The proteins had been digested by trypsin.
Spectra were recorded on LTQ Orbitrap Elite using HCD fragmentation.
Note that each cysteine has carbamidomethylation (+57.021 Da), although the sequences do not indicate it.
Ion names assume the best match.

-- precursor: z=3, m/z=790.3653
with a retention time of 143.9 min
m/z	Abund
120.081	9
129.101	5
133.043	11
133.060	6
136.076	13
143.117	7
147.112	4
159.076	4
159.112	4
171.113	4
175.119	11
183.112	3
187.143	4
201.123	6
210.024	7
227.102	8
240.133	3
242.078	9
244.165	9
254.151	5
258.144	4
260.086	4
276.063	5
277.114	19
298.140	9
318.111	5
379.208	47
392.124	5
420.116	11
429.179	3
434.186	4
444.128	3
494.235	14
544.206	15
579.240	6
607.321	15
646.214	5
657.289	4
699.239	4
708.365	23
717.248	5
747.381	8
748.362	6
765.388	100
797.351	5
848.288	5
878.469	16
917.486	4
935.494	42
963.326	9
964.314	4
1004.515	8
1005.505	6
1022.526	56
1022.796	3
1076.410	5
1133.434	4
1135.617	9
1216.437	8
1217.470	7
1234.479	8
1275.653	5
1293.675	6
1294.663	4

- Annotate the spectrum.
  y1 +R (175.119); y3 +GF (379.208); y4 +D (494.235); y5 +L (607.321); y6 +T (708.365); y7 +G (765.388); y8 +I (878.469); y9 +G (935.494); y10 +S (1022.526); y11 +L (1135.617); y13 +GT (1293.675); b3 +GSD (260.086); b4 +C (420.116); b6 +PE (646.214); b7 +A (717.248); b8 +M (848.288); b9 +D (963.326); b10 +L (1076.410); b11 +G (1133.434); b12 +T (1234.479); y7-H2O (747.381); y7-NH3 (748.362); y9-H2O (917.486); y10-H2O (1004.515); y10-NH3 (1005.505); y13-H2O (1275.653); b3-H2O (242.078); b7-H2O (699.239); a4 (392.124); int. LG-CO (143.117); int. GT (159.076); int. LG (171.113); int. LS-H2O (183.112); int. LS (201.123); int. PE (227.102); int. LSG-H2O (240.133); int. LSG (258.144); int. DC (276.063); int. PEA (298.140); int. AMD (318.111); int. PEAM (429.179); int. PEAMD (544.206); int. PEAMDL (657.289); immonium F (120.081); immonium C(cam) (133.043)

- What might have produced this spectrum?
  GSDCPEAMDLGTLSGIGTLDGFR
Probability: 99%

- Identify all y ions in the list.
  y1, y3, y4, y5, y6, y7, y8, y9, y10, y11 and y13.

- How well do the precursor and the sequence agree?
  Error +2.8 ppm vs. calculated m/z 790.3631.

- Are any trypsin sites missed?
  None present.

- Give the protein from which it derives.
  Fibrinogen alpha chain (FGA, P02671), residues 488 to 510.